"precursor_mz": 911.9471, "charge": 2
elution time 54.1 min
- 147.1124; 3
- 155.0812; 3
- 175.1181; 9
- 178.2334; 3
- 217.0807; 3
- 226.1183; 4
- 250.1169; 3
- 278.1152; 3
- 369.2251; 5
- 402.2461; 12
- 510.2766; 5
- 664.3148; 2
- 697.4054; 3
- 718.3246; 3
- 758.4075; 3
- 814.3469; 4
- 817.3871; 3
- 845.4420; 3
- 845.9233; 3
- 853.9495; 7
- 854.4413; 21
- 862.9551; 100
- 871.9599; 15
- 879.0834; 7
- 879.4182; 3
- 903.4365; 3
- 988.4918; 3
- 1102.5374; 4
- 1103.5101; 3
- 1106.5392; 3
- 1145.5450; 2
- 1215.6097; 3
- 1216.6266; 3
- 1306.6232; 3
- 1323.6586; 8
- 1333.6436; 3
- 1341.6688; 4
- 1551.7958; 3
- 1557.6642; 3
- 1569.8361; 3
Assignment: RNLGS(ph)INTELQDVQR
How sure: 99%
Precursor mass error: +3.4 ppm | Share of listed intensity explained: 57% | Bond coverage: 7 of 14 | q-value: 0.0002 | Taxon: Mus musculus | Precursor neutral mass: 1821.880 Da | Residues the ladder does not order: R1-S5, T8-E9, L10-Q11, V13-Q14
Assigned peaks:
- 147.1124; 3 (none)
- 155.0812; 3 (none)
- 175.1181; 9 (y1)
- 178.2334; 3 (none)
- 217.0807; 3 (none)
- 226.1183; 4 (none)
- 250.1169; 3 (none)
- 278.1152; 3 (none)
- 369.2251; 5 (none)
- 402.2461; 12 (y3)
- 510.2766; 5 (b5-H3PO4)
- 664.3148; 2 (none)
- 697.4054; 3 (none)
- 718.3246; 3 (none)
- 758.4075; 3 (y6)
- 814.3469; 4 (none)
- 817.3871; 3 (b7-H2O)
- 845.4420; 3 (none)
- 845.9233; 3 (none)
- 853.9495; 7 (none)
- 854.4413; 21 (none)
- 862.9551; 100 (precursor-H3PO4++)
- 871.9599; 15 (none)
- 879.0834; 7 (none)
- 879.4182; 3 (none)
- 903.4365; 3 (precursor-NH3++)
- 988.4918; 3 (y8)
- 1102.5374; 4 (y9)
- 1103.5101; 3 (none)
- 1106.5392; 3 (none)
- 1145.5450; 2 (none)
- 1215.6097; 3 (y10)
- 1216.6266; 3 (none)
- 1306.6232; 3 (b11)
- 1323.6586; 8 (b12-H3PO4)
- 1333.6436; 3 (none)
- 1341.6688; 4 (y12-H3PO4)
- 1551.7958; 3 (none)
- 1557.6642; 3 (none)
- 1569.8361; 3 (none)

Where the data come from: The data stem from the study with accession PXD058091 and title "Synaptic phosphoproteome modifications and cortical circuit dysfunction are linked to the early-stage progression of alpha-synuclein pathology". The sample comes from Mus musculus. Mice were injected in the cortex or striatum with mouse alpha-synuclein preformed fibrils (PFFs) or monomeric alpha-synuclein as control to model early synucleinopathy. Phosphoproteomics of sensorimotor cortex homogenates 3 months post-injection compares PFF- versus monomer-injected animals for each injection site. The sample: strain: C57; material: sensorimotor cortex homogenate; treatment: alpha-synuclein preformed fibrils; time: 3 months post-injection; extract: phosphopeptide enrichment (PolyMAC). The digestion used trypsin. How were the spectra acquired? On Orbitrap Fusion Lumos, using HCD.